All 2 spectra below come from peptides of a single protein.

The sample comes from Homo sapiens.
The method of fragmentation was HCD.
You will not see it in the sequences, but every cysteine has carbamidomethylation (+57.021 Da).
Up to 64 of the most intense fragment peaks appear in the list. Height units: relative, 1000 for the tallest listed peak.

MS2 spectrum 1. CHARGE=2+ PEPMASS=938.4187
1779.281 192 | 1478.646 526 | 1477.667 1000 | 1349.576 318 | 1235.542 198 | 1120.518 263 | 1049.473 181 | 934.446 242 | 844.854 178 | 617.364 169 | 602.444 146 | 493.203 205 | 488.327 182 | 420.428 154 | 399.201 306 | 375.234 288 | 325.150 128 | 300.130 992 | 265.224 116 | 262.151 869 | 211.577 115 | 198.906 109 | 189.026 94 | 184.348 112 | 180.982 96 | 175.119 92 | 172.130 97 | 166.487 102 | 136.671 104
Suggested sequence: GNQVGANDADSDDELISR (very strong)
Marked peaks:
1779.281 192 <?> | 1478.646 526 <?> | 1477.667 1000 <y14+> | 1349.576 318 <y12+> | 1235.542 198 <y11+> | 1120.518 263 <y10+> | 1049.473 181 <y9+> | 934.446 242 <y8+> | 844.854 178 <?> | 617.364 169 <y5+> | 602.444 146 <?> | 493.203 205 <?> | 488.327 182 <y4+> | 420.428 154 <?> | 399.201 306 <b4+> | 375.234 288 <y3+> | 325.150 128 <?> | 300.130 992 <b3+> | 265.224 116 <?> | 262.151 869 <y2+> | 211.577 115 <?> | 198.906 109 <?> | 189.026 94 <?> | 184.348 112 <?> | 180.982 96 <?> | 175.119 92 <y1+> | 172.130 97 <?> | 166.487 102 <?> | 136.671 104 <?>

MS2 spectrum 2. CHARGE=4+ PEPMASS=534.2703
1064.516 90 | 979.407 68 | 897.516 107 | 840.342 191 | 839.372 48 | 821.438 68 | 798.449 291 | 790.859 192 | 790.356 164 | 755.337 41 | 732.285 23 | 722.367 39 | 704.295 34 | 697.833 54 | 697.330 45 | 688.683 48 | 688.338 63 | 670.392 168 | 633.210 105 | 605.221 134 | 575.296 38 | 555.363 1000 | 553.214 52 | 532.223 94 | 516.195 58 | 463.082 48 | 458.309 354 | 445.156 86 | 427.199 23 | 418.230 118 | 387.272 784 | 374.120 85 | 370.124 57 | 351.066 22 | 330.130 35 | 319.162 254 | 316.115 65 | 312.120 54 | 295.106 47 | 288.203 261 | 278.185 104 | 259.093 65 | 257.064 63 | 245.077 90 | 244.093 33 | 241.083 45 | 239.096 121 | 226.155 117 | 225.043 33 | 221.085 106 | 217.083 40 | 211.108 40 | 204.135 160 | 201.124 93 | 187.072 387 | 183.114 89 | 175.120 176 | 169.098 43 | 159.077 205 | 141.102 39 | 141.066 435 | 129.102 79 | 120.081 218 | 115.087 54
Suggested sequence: ADEEAPKPDHFVQDPAVLR (very strong)
Marked peaks:
1064.516 90 <?> | 979.407 68 <?> | 897.516 107 <y8+> | 840.342 191 <?> | 839.372 48 <?> | 821.438 68 <?> | 798.449 291 <y7+> | 790.859 192 <b14++ iso1> | 790.356 164 <b14++> | 755.337 41 <?> | 732.285 23 <?> | 722.367 39 <int. PKPDHF> | 704.295 34 <?> | 697.833 54 <?> | 697.330 45 <?> | 688.683 48 <?> | 688.338 63 <?> | 670.392 168 <y6+> | 633.210 105 <?> | 605.221 134 <?> | 575.296 38 <int. PKPDH> | 555.363 1000 <y5+> | 553.214 52 <?> | 532.223 94 <?> | 516.195 58 <b5+> | 463.082 48 <?> | 458.309 354 <y4+> | 445.156 86 <b4+> | 427.199 23 <?> | 418.230 118 <?> | 387.272 784 <y3+> | 374.120 85 <int. DEE> | 370.124 57 <?> | 351.066 22 <?> | 330.130 35 <int. EEA> | 319.162 254 <?> | 316.115 65 <b3+> | 312.120 54 <int. EEA-H2O> | 295.106 47 <?> | 288.203 261 <y2+> | 278.185 104 <y5++> | 259.093 65 <int. EE> | 257.064 63 <?> | 245.077 90 <int. DE> | 244.093 33 <int. QD> | 241.083 45 <int. EE-H2O> | 239.096 121 <?> | 226.155 117 <int. PK> | 225.043 33 <?> | 221.085 106 <?> | 217.083 40 <int. DE-CO> | 211.108 40 <?> | 204.135 160 <?> | 201.124 93 <?> | 187.072 387 <b2+> | 183.114 89 <?> | 175.120 176 <y1+> | 169.098 43 <int. AP> | 159.077 205 <a2+> | 141.102 39 <int. AP-CO> | 141.066 435 <?> | 129.102 79 <?> | 120.081 218 <imm F> | 115.087 54 <?>

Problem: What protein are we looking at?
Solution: Activating signal cointegrator 1 complex subunit 2 (ASCC2, Q9H1I8).

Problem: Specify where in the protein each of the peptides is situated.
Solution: GNQVGANDADSDDELISR (622-639), ADEEAPKPDHFVQDPAVLR (668-686).

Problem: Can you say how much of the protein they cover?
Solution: Of 757 residues, they cover 37 (5%).